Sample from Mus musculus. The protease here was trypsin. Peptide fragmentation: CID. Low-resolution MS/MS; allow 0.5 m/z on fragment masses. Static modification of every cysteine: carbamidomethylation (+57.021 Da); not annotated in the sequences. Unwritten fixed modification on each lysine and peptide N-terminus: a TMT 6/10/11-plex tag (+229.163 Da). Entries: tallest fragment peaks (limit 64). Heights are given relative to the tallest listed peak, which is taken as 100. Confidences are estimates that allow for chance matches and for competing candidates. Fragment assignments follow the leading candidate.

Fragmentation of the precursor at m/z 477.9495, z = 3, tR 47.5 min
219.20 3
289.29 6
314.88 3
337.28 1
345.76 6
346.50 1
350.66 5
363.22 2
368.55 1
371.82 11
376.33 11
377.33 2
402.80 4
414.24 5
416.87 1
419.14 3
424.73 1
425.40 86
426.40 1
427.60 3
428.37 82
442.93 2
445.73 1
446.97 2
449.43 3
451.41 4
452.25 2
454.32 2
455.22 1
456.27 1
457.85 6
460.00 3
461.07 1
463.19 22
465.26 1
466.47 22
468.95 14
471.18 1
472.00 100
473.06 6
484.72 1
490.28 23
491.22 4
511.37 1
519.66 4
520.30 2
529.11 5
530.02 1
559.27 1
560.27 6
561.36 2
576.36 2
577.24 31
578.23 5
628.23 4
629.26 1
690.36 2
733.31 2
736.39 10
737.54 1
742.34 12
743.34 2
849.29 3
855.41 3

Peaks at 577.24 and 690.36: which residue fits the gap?
A difference of 113.12 is observed; it matches leucine or isoleucine (L/I), residue mass 113.08.

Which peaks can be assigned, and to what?
376.33  y1 +K
490.28  y2 +N
577.24  y3 +S
690.36  y4 +L
345.76  y4(2+)
402.80  y5(2+) +N
628.23  b4
742.34  b5 +N
371.82  b5(2+)
855.41  b6 +L
428.37  b6(2+)
560.27  y3-NH3
419.14  b6-H2O(2+)
519.66  b8-H2O(2+)
463.19  b7-H2O(2+) or b7-NH3(2+)
377.33  y1+i
491.22  y2+i
561.36  y3-NH3+i
578.23  y3+i
629.26  b4+i
743.34  b5+i

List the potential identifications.
NANVNLSNK
Reliability: firm
Alternatives: none

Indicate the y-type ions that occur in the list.
y1, y2, y3, y4 and y5.